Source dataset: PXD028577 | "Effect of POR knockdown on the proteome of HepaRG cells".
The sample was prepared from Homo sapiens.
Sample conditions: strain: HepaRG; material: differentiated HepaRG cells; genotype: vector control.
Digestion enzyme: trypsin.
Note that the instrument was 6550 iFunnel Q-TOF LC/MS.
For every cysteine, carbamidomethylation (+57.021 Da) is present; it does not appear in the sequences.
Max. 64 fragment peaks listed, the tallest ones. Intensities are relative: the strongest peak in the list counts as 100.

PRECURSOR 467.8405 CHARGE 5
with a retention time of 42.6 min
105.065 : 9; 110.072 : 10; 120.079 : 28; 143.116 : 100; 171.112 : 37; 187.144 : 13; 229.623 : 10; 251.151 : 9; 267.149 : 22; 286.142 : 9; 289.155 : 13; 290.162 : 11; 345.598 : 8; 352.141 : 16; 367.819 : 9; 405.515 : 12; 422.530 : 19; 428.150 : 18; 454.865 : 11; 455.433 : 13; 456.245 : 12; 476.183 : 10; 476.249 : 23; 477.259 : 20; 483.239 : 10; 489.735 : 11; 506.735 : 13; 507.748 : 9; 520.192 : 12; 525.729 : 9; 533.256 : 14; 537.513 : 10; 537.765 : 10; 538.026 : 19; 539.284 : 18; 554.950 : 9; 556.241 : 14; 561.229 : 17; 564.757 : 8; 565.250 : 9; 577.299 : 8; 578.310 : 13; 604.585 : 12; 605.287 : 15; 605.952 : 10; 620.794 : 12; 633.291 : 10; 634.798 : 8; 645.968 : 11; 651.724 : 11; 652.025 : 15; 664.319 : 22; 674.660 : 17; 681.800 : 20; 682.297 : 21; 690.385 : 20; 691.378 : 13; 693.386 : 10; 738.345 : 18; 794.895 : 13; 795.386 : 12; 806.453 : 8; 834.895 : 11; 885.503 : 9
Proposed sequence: GITLHPELFSIDNGLLTPTMK and a potassium ion in place of a proton (+37.956 Da), position not fixed by the fragments
Match confidence: tentative
Labelled peaks: 143.116 = a2, 171.112 = b2, 120.079 = Imm-F, 476.249 = y4, 664.319 = y12++, 690.385 = y6, 539.284 = b10-H2O++, 738.345 = b13++, 289.155 = y5++, 620.794 = y11++, 110.072 = Imm-H, 229.623 = y4-H2O++, 577.299 = y5